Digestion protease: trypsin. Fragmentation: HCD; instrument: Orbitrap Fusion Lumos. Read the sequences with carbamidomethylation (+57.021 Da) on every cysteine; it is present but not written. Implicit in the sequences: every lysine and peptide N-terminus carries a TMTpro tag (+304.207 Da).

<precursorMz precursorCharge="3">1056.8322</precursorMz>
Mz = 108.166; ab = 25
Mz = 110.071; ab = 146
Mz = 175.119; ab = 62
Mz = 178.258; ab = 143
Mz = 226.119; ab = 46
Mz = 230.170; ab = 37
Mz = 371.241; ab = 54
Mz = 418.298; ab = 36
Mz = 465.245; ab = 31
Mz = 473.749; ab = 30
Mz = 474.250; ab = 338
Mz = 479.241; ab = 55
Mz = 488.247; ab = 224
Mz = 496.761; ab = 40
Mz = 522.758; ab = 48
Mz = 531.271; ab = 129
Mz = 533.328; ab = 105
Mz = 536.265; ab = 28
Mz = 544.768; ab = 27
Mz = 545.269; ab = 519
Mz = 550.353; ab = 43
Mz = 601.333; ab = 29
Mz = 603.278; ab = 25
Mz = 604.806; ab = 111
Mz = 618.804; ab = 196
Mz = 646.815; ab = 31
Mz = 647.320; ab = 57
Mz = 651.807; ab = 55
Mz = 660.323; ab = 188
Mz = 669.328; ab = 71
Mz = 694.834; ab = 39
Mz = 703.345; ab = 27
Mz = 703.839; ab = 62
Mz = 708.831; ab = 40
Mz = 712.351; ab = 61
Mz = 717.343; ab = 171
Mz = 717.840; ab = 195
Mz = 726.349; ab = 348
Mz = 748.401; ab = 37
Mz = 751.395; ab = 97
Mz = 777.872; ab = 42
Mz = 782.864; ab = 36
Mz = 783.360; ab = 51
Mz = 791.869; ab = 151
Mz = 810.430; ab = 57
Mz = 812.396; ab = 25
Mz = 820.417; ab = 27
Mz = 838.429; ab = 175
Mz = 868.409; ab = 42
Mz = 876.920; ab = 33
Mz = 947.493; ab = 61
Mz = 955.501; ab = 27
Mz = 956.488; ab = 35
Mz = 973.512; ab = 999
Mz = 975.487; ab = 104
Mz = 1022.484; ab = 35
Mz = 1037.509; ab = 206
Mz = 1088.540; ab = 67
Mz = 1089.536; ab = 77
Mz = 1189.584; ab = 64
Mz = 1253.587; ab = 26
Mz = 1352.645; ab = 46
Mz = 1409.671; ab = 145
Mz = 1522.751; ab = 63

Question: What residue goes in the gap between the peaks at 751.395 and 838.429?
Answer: Observed 87.034, residue mass 87.032, matched to serine (S).

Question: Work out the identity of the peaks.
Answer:
mz,ion
175.119,y1 +R
812.396,y6
1037.509,y8 +PQ
1253.587,y10 +TD
708.831,y11²⁺ +Y
418.298,b1 +L
533.328,b2 +D
751.395,b3 +W(diox)
838.429,b4 +S
975.487,b5 +H
488.247,b5²⁺
1089.536,b6 +N
545.269,b6²⁺
618.804,b7²⁺ +F
669.328,b8²⁺ +T
726.349,b9²⁺ +N
791.869,b10²⁺ +M
876.920,b12²⁺ +LG
371.241,y3-CH4SO
601.333,y5-CH4SO
647.320,y5-H2O
748.401,y6-CH4SO
973.512,y8-CH4SO
1088.540,y9-CH4SO
1189.584,y10-CH4SO
1352.645,y11-CH4SO
1409.671,y12-CH4SO
1522.751,y13-CH4SO
820.417,b4-H2O
479.241,b5-H2O²⁺
536.265,b6-H2O²⁺
660.323,b8-H2O²⁺
717.343,b9-H2O²⁺
717.840,b9-NH3²⁺
782.864,b10-H2O²⁺
783.360,b10-NH3²⁺
868.409,b12-NH3²⁺
810.430,a4
947.493,a5
226.119,internal PQ
603.278,internal PQFTE
110.071,imm. H

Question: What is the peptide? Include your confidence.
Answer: LDW(diox)SHNFTNMLGYTDPQFTELM(ox)R
Confidence in the match: 90%

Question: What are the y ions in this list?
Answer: y1, y6, y8, y10 and y11.

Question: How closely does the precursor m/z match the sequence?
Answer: Theoretical m/z = 1056.8290, thus error = +3.0 ppm.

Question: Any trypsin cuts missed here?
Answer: No.